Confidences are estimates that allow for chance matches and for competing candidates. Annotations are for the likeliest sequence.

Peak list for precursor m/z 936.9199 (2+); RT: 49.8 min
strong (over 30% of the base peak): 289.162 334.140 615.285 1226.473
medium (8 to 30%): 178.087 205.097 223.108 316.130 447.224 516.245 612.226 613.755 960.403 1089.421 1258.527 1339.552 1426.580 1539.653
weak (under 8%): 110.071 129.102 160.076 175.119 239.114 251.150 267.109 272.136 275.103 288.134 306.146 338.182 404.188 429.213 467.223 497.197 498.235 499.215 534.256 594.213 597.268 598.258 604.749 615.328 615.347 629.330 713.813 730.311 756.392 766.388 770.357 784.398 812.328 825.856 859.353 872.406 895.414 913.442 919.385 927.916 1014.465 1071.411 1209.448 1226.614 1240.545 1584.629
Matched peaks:
| m/z | ion |
|---|---|
| 110.071 | imm. H |
| 175.119 | y1 |
| 178.087 | a1 |
| 239.114 | int. HE-CO |
| 251.150 | int. IH |
| 267.109 | int. HE |
| 272.136 | y2-NH3 |
| 289.162 | y2 |
| 306.146 | a2 |
| 316.130 | b2-H2O |
| 334.140 | b2 |
| 338.182 | int. SIH |
| 404.188 | y3 |
| 429.213 | b3-H2O |
| 447.224 | b3 |
| 467.223 | int. SIHE |
| 497.197 | int. HETE |
| 516.245 | b4-H2O |
| 534.256 | b4 |
| 598.258 | y5-NH3 |
| 604.749 | y10-H2O^2 |
| 613.755 | y10^2 |
| 615.285 | y5 |
| 629.330 | b5-H2O |
| 713.813 | y12^2 |
| 730.311 | y6 |
| 766.388 | b6-H2O |
| 770.357 | y13^2 |
| 784.398 | b6 |
| 859.353 | y7 |
| 913.442 | b7 |
| 927.916 | p-H2O^2 |
| 960.403 | y8 |
| 1240.545 | b10-H2O |
Hits:
#1 [Acetyl]-YQLSIHETEDPNDNR, 99%
Mods: acetylation on the N-terminus | Explained intensity: 68% | Species: Homo sapiens

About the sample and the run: The analysed material came from Homo sapiens. Sample conditions: clinical group: histologically normal; time: adult; material: retina; extract: SDS-PAGE gel protein fractionation; method: gel fractionation, LTQ Orbitrap Elite; fraction: 07. Protease for the digest: trypsin. Peptides were fragmented with HCD.